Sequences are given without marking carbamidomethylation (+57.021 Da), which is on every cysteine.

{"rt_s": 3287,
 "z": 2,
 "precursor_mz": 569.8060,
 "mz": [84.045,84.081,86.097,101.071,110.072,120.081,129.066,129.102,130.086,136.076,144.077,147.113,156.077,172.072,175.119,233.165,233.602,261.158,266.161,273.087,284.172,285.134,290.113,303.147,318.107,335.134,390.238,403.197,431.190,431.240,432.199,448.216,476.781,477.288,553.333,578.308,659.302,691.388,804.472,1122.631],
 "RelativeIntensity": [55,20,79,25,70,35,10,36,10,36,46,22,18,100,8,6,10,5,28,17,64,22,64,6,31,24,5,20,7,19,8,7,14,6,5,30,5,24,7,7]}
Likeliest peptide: [+43.0058]-QYLLFFHK
Certainty: 99%
Chemical formula: C57H79N13O12
Mass error: +0.3 ppm
Intensity explained: 80%
Cleavages seen: 7 of 7
Neutral mass: 1137.597 Da
Fragment annotation: 84.045 imm(Q-17) | 84.081 imm(K-17) | 86.097 imm(L/I) | 101.071 imm(Q) | 110.072 imm(H) | 120.081 imm(F) | 129.102 y1-18 | 130.086 y1-17 | 136.076 imm(Y) | 144.077 a1 | 147.113 y1 | 172.072 b1 | 233.165 int LF-28 | 261.158 int LF | 266.161 y2-18 | 284.172 y2 | 285.134 int FH | 318.107 b2-17 | 335.134 b2 | 390.238 int YLL | 431.190 b3-17 | 431.240 y3 | 448.216 b3 | 578.308 y4 | 691.388 y5 | 804.472 y6

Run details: The sample material stems from Homo sapiens. Conditions of this sample: material: lung tissue; clinical group: lung squamous cell carcinoma tumor; method: label-free LC-MS/MS, Q Exactive, basic reversed-phase fractionation; fraction: bRPLC fraction 03. The proteins had been digested by trypsin. Fragment ions were generated by HCD.